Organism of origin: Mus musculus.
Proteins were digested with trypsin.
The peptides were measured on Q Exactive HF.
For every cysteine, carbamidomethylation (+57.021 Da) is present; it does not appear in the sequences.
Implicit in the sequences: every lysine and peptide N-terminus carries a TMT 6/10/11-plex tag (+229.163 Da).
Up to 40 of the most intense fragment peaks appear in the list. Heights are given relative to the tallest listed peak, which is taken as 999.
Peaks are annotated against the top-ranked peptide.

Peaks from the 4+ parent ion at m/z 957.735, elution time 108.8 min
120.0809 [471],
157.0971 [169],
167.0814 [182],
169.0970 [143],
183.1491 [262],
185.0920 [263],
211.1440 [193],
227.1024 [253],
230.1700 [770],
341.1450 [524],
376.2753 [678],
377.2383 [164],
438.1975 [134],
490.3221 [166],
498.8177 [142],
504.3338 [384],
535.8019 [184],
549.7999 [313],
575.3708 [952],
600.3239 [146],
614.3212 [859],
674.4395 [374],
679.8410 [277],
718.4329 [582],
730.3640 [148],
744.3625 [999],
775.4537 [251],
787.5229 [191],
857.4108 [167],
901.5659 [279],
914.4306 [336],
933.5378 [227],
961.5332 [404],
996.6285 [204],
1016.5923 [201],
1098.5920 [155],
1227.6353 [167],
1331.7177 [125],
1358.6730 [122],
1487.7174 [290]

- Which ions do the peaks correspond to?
  376.28: y1 +K
504.33: y2 +Q
575.37: y3 +A
674.44: y4 +V
787.52: y5 +L
901.57: y6 +N
1016.59: y7 +N(+0.98)
1331.72: y10 +PSM
377.24: b1 +F
490.32: b2 +I
718.43: b4 +LD
775.45: b5 +G
961.53: b6 +W
1098.59: b7 +H
549.80: b7 2+
1227.64: b8 +E
614.32: b8 2+
1358.67: b9 +M
679.84: b9 2+
1487.72: b10 +E
744.36: b10 2+
857.41: b12 2+ +PE
914.43: b13 2+ +N
933.54: a6
157.10: internal PS-CO
167.08: internal PS-H2O
183.15: internal PL-CO
185.09: internal PS
211.14: internal PL
227.10: internal EP
341.15: internal PEN
438.20: internal PENP
120.08: Imm-F
230.17: intact tag

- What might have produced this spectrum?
  FILDGWHEMEPENPLFQPSPSMN(+0.98)NLVAQK
Confidence: highly likely, 95%
Close rivals: -

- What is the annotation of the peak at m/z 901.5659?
  m/z 901.5659 is assigned as y6, that is, the last 6 residues (NLVAQK), charge 1+.

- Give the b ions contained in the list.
  b1, b2, b4, b5, b6, b7, b8, b9, b10, b12 and b13.

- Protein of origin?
  Hydroxyacyl-coenzyme A dehydrogenase, mitochondrial (Hadh, Q61425), residues 272 to 300.

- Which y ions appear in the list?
  y1, y2, y3, y4, y5, y6, y7 and y10.